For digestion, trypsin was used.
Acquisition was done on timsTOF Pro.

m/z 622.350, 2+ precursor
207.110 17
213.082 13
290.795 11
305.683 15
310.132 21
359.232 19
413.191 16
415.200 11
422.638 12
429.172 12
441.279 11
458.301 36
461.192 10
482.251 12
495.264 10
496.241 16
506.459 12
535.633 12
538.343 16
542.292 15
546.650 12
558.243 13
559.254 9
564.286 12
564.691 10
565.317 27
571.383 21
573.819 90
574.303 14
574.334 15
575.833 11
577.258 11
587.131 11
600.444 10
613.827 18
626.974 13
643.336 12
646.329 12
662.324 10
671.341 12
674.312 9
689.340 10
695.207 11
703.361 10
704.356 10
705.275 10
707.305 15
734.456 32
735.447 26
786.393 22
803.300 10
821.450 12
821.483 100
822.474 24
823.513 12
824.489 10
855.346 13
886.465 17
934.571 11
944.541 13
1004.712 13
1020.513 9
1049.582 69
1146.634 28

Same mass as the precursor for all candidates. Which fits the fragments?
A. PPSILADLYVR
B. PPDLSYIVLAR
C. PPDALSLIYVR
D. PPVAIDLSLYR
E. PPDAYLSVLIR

B; PPDLSYIVLAR.

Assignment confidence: high
Explained peaks: 310.132 b3, 359.232 y3, 441.279 y4-NH3, 458.301 y4, 571.383 y5, 573.819 y10^2, 613.827 precursor-NH3^2, 689.340 internal-PDLSYI, 734.456 y6, 786.393 b7, 821.483 y7, 934.571 y8, 1049.582 y9, 1146.634 y10